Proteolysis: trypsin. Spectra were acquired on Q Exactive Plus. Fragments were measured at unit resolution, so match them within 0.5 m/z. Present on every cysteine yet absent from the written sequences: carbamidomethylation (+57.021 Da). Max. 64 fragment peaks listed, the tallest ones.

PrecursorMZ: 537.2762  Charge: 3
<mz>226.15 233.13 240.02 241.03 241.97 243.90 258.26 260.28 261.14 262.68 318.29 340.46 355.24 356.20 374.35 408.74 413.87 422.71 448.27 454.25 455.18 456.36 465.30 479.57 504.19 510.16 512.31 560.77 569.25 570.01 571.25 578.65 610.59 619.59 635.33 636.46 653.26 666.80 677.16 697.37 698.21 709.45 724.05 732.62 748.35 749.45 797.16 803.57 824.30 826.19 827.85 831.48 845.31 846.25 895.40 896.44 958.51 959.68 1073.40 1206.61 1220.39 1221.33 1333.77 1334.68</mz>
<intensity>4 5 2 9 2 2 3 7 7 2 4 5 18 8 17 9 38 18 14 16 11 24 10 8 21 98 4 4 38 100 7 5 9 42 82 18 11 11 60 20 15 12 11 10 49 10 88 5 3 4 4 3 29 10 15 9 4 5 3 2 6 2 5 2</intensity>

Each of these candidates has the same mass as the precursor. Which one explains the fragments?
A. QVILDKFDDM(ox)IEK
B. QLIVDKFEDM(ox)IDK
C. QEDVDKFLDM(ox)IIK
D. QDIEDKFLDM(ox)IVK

Option C. Tally of matched b and y ions: 10 for A, 9 for B, 13 for C and 2 for D.

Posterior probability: 0.99
Peaks accounted for: y9++ 570.01 | y5 635.33 | y11++ 677.16 | y6 748.35 | y10++ or b10++ 619.59 | b7-NH3 845.31 | y3-H2O or b3-H2O 355.24 | y5 iso1 636.46 | b7-H2O++ 422.71 | b4-H2O 454.25 | y7 895.40 | y7++ 448.27 | b11-H2O++ 666.80 | y6 iso1 749.45 | b12++ or y12-H2O++ 732.62 | b7-NH3 iso1 846.25 | b2-NH3 241.03 | y7 iso1 896.44 | y2 260.28 | y9-H2O++ 560.77 | y8++ 512.31 | y5++ 318.29 | b9-NH3 1073.40 | b2-H2O 240.02